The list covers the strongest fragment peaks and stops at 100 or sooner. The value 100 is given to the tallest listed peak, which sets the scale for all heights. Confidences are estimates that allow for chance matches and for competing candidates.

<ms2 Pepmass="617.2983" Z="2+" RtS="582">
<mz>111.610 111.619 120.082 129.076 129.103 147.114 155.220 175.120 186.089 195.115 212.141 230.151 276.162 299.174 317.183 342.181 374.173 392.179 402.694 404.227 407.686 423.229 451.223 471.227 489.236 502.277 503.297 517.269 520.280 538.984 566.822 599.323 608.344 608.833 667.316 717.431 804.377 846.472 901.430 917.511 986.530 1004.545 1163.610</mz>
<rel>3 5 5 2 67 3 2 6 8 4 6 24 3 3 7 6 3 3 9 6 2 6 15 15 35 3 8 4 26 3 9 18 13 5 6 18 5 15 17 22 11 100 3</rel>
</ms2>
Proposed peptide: ANFPHQNSYR, probability 90%
Modifications: none
Chemical formula: C54H76N18O16
Monoisotopic mass: 1232.5687 Da
Precursor mass error: +10.8 ppm
Explained intensity: 13%
Backbone bonds with an ion: 5 of 9
Precursor neutral mass: 1232.582 Da
Order not shown by the fragments: A1-N2, Q6-Y9
Assignments: imm F (120.082), y1 (175.120), b2 (186.089), y6++ (402.694), y7++ (451.223), y5 (667.316), y6 (804.377), y7 (901.430)
Likely also present: TKSAETLVQTR/2 at m/z 617.35, with b2 (230.151), b3 (317.183), y3 (404.227), y4 (503.297), b5 (517.269), y6 (717.431), y7 (846.472), y8 (917.511), y9 (1004.545)

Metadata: Conditions of this sample: material: cells; genotype: wild type; treatment: electron donor: ethanol; dose: 20 mM; medium: sulfate basal medium with cobalt and vitamin B12; time: mid-exponential phase. Digested with trypsin. Spectra from Orbitrap Exploris 480, fragmentation method HCD.